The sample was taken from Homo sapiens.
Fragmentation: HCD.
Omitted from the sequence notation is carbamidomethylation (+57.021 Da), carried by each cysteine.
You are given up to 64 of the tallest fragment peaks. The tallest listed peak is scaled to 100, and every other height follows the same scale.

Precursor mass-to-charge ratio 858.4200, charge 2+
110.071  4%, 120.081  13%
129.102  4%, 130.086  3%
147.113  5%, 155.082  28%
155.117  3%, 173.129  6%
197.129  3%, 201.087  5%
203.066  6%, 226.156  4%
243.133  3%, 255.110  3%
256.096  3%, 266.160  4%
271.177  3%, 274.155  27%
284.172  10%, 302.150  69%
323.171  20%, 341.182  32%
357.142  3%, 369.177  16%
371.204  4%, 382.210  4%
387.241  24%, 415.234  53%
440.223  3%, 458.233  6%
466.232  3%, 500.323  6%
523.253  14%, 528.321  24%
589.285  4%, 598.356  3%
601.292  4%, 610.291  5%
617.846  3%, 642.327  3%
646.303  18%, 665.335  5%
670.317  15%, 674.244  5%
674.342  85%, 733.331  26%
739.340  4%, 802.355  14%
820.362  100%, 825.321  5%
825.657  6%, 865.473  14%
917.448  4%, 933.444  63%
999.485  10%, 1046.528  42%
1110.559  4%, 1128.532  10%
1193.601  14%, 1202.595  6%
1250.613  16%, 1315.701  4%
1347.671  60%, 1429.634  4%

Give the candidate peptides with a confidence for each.
[Gln->pyro-Glu]-QGSIPGFLISSGMSSHK
Match confidence: 90%

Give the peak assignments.
110.071 imm H; 120.081 imm F; 129.102 y1-H2O; 130.086 y1-NH3; 147.113 y1; 155.082 int. PG; 256.096 b3; 266.160 y2-H2O; 284.172 y2; 302.150 int. PGF; 341.182 a4; 369.177 b4; 371.204 y3; 415.234 int. IPGF; 440.223 y4-H2O; 458.233 y4; 466.232 b5; 523.253 b6; 528.321 int. PGFLI; 642.327 a7; 646.303 y6; 665.335 y13-H2O^2; 670.317 b7; 674.342 y13^2; 733.331 y7; 802.355 y8-H2O; 820.362 y8; 933.444 y9; 1046.528 y10; 1110.559 b12-NH3; 1193.601 y11; 1250.613 y12; 1347.671 y13

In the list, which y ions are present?
y1, y2, y3, y4, y6, y7, y8, y9, y10, y11, y12 and y13.